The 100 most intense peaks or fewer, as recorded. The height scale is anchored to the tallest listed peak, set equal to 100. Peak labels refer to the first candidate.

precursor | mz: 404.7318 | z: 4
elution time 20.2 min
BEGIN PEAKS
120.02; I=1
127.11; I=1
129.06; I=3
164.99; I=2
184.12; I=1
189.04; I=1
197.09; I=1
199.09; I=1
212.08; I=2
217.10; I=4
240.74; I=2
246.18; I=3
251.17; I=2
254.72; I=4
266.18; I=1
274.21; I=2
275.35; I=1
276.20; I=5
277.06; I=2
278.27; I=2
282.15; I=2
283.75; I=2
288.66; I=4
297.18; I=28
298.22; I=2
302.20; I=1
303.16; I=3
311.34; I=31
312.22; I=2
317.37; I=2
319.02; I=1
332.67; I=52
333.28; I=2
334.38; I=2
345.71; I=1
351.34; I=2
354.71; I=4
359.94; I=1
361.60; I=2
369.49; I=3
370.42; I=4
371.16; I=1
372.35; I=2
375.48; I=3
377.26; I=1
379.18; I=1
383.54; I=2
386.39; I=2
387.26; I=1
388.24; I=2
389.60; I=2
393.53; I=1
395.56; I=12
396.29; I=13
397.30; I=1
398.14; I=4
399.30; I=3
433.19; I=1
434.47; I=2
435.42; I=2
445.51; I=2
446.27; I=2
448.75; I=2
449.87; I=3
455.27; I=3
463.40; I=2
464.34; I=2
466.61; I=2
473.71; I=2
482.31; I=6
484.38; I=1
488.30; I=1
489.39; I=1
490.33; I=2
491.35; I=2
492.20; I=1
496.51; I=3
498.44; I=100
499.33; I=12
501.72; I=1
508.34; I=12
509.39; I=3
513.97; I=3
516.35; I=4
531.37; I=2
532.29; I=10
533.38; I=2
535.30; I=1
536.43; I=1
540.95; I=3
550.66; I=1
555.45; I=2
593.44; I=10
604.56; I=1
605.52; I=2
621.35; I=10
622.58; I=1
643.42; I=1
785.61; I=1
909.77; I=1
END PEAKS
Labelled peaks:
m/z 449.87: y7++
m/z 593.44: a5+
m/z 311.34: b5++ or y5++
m/z 332.67: y8+++ or b8+++
m/z 498.44: y8++ or b8++
m/z 508.34: y4+ or b4+
m/z 621.35: y5+ or b5+
Candidate: KHEILPNYLPHVR (prob. 0.99)
Chemical formula: C75H118N22O18; Monoisotopic mass: 1614.8994 Da; Error: -0.8 ppm; Intensity explained: 46%; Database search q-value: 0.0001; Protein match: Uncharacterized protein (Tb11.01.6620, Q381T7); Residues: 147-159; Neutral mass: 1614.898 Da; Order not fixed by the main ion series: K1-P6, N7-R13

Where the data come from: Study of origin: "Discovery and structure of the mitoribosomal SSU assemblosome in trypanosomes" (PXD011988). The sample originates from Trypanosoma brucei brucei TREU927. Experimental condition: strain: TREU927; material: affinity-purified mitoribosomal small subunit assembly intermediate. The protease here was trypsin. Which instrument? LTQ Orbitrap Elite. Fragment tolerance: 0.5 m/z.